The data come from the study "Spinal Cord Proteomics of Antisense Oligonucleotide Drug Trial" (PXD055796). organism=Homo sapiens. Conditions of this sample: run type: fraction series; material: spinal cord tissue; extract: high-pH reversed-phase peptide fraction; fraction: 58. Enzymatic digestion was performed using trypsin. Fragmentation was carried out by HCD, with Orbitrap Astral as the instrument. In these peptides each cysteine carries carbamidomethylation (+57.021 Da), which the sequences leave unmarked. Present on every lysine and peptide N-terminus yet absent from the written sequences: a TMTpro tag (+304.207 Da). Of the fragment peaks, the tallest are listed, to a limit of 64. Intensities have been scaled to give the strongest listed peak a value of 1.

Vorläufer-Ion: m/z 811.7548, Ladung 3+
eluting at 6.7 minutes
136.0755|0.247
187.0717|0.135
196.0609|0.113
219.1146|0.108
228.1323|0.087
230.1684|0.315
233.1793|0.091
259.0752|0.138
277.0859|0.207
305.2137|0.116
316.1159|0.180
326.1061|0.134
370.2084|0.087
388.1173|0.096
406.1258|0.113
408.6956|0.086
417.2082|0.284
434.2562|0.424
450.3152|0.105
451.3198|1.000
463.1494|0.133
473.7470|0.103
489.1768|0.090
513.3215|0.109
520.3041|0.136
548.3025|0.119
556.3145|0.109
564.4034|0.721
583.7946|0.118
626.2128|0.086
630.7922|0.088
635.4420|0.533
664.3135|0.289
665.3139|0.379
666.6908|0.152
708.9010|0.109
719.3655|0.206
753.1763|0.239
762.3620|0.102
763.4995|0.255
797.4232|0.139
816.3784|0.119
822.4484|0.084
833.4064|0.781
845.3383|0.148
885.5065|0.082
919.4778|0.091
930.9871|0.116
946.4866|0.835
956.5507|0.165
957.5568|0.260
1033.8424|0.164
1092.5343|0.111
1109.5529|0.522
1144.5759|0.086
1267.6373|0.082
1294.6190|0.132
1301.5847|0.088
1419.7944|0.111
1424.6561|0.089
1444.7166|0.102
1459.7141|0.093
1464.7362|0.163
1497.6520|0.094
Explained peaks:
  451.32 y1
  564.40 y2
  635.44 y3
  763.50 y4
  434.26 b1
  548.30 b3
  719.37 b5
  833.41 b6
  946.49 b7
  1109.55 b8
  1424.66 b11
  816.38 b6-NH3
  1092.53 b8-NH3
  520.30 a3
  187.07 internal-GE
  228.13 internal-NL
  259.08 internal-EM(ox)-H2O
  277.09 internal-EM(ox)
  316.12 internal-GEE
  388.12 internal-EEM(ox)-H2O
  406.13 internal-EEM(ox)
  463.15 internal-GEEM(ox)
  136.08 Imm-Y
  305.21 whole tag
Peptide call: EGGGNNLYGEEM(ox)VQALK
Match probability: 0.99
Chemical formula: C92[13C]14H171N23[15N]4O35S
Theoretical neutral mass: 2432.2503 Da
Matched intensity: 57%
Protein match: Glutathione synthetase (GSS, P48637)
Taxon: Homo sapiens